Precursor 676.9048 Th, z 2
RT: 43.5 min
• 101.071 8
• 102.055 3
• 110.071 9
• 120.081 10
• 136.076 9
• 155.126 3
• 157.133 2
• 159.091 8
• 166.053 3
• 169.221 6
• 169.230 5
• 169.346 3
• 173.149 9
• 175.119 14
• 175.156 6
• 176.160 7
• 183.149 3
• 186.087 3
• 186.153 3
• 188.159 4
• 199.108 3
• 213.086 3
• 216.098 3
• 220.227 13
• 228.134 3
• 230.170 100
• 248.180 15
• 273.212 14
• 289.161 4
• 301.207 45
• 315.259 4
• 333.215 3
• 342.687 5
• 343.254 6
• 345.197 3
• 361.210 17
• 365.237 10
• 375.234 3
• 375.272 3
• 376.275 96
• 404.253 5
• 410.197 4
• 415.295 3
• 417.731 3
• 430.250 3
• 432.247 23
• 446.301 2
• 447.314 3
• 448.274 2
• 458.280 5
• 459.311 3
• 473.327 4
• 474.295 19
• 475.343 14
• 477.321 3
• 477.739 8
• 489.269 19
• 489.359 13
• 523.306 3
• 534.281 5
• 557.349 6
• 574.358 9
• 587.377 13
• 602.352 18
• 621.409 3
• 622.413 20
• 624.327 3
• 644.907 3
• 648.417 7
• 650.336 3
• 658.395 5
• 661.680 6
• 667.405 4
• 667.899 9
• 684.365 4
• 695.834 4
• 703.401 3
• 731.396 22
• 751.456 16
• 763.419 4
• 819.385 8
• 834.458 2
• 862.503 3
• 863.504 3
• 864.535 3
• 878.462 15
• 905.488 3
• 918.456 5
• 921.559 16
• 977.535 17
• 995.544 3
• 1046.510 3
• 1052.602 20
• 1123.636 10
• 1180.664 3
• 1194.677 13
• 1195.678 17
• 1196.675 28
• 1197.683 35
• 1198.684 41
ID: [TMT6plex]-AMGIEFVK[TMT6plex] (99%)
Modified residues: a TMT 6/10/11-plex tag on the N-terminus and a TMT 6/10/11-plex tag on K8
Cleavages seen: 7 of 7
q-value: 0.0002
Protein: CoB--CoM heterodisulfide reductase iron-sulfur subunit A family protein (DQK91_16370, A0A6P1ZHA7)
Organism: Oceanidesulfovibrio marinus
Peak annotations:
102.055,immonium E
120.081,immonium F
230.170,cleaved tag
273.212,a1
301.207,b1
376.275,y1
404.253,a2
432.247,b2
475.343,y2
489.269,b3
574.358,a4
602.352,b4
622.413,y3
667.899,p-H2O++
703.401,a5
731.396,b5
751.456,y4
864.535,y5
878.462,b6
921.559,y6
977.535,b7
1052.602,y7

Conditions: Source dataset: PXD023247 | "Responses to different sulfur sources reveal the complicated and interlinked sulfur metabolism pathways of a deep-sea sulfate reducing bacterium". In terms of species, the sample is from Oceanidesulfovibrio marinus. Experimental condition: run type: fraction series; strain: CS1; material: cells. The proteins had been digested by trypsin. The instrument in this experiment was Q Exactive Plus; ions were fragmented by HCD.